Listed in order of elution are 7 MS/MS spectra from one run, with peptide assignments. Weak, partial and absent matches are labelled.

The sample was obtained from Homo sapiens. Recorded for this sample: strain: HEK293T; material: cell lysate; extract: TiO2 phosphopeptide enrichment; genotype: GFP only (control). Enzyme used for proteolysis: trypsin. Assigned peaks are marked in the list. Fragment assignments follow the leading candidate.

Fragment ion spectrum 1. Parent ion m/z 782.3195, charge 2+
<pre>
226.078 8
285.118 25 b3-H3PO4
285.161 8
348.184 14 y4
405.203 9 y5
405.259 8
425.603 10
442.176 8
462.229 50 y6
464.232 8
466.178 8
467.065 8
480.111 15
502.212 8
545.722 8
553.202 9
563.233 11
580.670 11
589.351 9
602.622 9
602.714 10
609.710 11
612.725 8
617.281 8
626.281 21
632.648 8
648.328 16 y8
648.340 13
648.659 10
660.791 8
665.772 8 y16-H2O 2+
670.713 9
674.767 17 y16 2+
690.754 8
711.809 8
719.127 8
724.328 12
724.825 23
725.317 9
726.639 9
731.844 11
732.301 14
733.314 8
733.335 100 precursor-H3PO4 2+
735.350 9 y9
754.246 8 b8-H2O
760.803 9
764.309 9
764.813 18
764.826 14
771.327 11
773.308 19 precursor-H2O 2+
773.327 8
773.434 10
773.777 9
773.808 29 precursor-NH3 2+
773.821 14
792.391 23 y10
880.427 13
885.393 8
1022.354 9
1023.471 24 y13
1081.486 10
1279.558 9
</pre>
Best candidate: TNS[Phospho]TGGSSGSSVGGGSGK
Confidence in the match: fair, 70%
Competing matches: TNST[Phospho]GGSSGSSVGGGSGK (speculative, 20%); T[Phospho]NSTGGSSGSSVGGGSGK (speculative, 5%)
Positional isomers that this scan does not fully resolve.

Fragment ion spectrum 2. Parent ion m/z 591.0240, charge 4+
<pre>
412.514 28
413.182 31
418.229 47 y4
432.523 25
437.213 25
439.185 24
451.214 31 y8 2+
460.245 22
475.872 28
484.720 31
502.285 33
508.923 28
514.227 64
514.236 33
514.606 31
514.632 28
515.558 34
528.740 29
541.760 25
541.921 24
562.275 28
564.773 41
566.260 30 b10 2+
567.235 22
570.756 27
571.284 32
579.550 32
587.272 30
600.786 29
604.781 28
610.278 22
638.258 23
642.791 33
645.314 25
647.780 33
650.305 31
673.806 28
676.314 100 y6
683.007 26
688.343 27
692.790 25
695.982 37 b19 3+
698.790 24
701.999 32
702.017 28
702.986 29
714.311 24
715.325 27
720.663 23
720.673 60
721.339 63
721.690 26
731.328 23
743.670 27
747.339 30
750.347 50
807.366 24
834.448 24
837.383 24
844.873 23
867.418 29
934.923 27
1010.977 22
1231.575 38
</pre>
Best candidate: NS[Phospho]GPQGPRRTPTMPQEEAAEK
Confidence in the match: tentative, 50%
Competing matches: NSGPQGPRRT[Phospho]PTMPQEEAAEK (speculative, 35%)
Positional isomers that this scan does not fully resolve.

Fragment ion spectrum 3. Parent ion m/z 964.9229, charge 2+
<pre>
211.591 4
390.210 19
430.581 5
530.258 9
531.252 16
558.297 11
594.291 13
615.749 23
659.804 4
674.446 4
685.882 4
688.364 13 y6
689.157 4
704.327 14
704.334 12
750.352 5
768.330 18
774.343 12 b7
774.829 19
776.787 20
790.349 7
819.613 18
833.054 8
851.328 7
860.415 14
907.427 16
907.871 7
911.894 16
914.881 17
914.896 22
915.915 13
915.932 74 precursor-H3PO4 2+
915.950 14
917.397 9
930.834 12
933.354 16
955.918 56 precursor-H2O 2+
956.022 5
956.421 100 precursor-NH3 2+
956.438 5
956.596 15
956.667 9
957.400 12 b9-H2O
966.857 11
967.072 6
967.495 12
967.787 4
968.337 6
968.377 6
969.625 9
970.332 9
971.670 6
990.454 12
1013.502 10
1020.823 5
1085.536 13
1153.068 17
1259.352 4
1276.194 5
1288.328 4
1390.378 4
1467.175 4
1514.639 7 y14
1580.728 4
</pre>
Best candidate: ERESSANNSVS[Phospho]PSESLR
Confidence in the match: speculative, 30%
Competing matches: ERESSANNS[Phospho]VSPSESLR (speculative, 20%)
Positional isomers that this scan does not fully resolve.

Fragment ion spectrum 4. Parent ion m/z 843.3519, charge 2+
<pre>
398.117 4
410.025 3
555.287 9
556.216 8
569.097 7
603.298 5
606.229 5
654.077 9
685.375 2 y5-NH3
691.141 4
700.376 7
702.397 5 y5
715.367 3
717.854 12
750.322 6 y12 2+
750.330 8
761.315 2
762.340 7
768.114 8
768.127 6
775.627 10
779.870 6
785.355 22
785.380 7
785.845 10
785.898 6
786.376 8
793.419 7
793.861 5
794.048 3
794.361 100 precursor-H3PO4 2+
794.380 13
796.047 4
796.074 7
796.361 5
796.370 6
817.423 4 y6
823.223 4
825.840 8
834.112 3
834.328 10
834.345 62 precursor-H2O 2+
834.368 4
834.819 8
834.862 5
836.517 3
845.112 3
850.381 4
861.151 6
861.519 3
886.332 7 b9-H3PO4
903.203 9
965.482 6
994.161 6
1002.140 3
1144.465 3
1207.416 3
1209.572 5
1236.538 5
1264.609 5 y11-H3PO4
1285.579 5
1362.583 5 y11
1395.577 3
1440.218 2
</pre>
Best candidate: EGHGS[Phospho]SSFDRELER
Confidence in the match: speculative, 35%
Competing matches: EGHGSS[Phospho]SFDRELER (speculative, 30%); EGHGSSS[Phospho]FDRELER (speculative, 25%)
Positional isomers that this scan does not fully resolve.

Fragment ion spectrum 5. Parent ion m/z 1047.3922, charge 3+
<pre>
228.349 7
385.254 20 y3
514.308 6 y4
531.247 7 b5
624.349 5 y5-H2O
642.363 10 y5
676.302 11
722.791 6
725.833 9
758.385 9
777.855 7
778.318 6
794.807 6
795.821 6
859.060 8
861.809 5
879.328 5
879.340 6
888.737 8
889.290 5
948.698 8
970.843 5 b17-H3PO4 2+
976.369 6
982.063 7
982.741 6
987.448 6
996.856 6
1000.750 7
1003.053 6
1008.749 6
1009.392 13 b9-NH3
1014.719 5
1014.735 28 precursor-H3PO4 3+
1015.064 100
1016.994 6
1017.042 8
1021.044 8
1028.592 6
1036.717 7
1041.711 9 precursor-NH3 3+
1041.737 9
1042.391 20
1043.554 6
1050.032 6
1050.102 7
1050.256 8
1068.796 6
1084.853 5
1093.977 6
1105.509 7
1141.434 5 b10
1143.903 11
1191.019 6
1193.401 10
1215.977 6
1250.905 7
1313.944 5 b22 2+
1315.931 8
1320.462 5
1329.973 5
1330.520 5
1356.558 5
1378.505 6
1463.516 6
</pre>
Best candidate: SQSDLDDQHDYDS[Phospho]VAS[Phospho]DEDTDQEPLR
Confidence in the match: speculative, 25%
Competing matches: SQSDLDDQHDYDSVAS[Phospho]DEDT[Phospho]DQEPLR (speculative, 10%); SQSDLDDQHDY[Phospho]DSVAS[Phospho]DEDTDQEPLR (speculative, 5%)
Positional isomers that this scan does not fully resolve.

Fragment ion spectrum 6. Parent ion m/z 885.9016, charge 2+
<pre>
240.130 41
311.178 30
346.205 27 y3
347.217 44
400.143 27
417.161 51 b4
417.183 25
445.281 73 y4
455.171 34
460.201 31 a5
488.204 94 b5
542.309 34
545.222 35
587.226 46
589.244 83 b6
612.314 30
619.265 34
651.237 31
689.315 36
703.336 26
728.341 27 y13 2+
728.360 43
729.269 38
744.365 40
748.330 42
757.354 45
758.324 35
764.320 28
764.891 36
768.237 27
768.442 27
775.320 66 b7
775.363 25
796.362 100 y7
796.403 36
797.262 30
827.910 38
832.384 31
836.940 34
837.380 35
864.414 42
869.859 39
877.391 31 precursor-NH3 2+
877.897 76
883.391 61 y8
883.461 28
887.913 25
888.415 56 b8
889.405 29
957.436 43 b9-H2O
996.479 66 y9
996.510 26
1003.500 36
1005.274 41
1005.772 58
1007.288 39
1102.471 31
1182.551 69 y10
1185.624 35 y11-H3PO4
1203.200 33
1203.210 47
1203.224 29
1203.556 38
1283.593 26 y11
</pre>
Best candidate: GEETATWISS[Phospho]PSVAQK
Confidence in the match: fair, 70%
Competing matches: GEETATWISSPS[Phospho]VAQK (speculative, 30%)
Positional isomers that this scan does not fully resolve.

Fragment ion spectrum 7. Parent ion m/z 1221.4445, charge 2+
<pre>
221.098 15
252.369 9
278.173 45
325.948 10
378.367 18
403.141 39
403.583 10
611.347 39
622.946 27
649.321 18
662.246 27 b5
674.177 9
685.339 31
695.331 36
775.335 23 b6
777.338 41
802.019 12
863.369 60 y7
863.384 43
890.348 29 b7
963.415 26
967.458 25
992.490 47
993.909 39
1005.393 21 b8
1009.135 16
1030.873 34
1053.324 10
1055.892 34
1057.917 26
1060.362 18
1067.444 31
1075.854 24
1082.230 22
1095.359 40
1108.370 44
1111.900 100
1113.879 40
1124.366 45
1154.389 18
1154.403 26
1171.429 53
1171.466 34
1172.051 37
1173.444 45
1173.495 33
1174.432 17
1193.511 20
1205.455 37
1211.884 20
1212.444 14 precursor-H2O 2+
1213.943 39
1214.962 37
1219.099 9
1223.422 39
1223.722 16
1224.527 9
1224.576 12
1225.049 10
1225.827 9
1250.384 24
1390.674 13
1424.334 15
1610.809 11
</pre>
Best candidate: GYYYDLDDSY[Phospho]DESDEEEVR
Confidence in the match: fair, 70%
Competing matches: GYYYDLDDS[Phospho]YDESDEEEVR (speculative, 15%)
Positional isomers that this scan does not fully resolve.